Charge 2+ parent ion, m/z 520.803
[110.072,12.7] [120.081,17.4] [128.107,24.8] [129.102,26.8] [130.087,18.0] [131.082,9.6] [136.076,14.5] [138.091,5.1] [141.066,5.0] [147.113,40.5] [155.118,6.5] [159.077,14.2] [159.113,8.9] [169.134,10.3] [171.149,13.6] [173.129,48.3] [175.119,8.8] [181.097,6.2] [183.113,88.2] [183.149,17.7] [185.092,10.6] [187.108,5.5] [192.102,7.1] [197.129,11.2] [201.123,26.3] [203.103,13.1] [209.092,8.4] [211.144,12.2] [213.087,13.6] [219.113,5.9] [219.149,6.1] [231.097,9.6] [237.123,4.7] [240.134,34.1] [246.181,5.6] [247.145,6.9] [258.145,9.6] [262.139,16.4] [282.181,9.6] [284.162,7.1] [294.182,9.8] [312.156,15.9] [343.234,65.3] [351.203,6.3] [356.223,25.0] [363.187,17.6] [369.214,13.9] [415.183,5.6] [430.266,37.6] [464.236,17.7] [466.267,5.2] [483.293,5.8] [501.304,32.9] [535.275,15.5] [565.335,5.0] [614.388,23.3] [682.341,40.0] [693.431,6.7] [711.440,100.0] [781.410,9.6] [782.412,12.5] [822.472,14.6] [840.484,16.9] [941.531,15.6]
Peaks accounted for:
y1-H2O	129.102
y1-NH3	130.087
AS-CO internal	131.082
AS-H2O internal	141.066
y1	147.113
AS internal	159.077
PV-CO internal	169.134
a2	173.129
b2-H2O	183.113
PL-CO internal	183.149
SP internal	185.092
PV internal	197.129
b2	201.123
TE-CO internal	203.103
PL internal	211.144
TE-H2O internal	213.087
TE internal	231.097
y2	246.181
PLA internal	282.181
SPV internal	284.162
b3-H2O	312.156
y3	343.234
y7²⁺	356.223
PLAS internal	369.214
y4	430.266
PLASP internal	466.267
y5-H2O	483.293
y5	501.304
PLASPV internal	565.335
y6	614.388
y7-H2O	693.431
y7	711.440
y8-H2O	822.472
y8	840.484
y9	941.531
ID: VTEPLASPVK
ID confidence: 0.99
Mods: none | Calculated mass: 1039.5914 Da | Explained intensity: 69% | Bond coverage: 9 of 9 | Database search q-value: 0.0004 | Observed mass: 1039.591 Da

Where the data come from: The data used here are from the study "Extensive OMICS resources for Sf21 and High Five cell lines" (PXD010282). Species listed for the study: Spodoptera frugiperda and Trichoplusia ni. The proteins were cleaved with trypsin. The software merged each recognised isotope cluster into one peak at charge 1.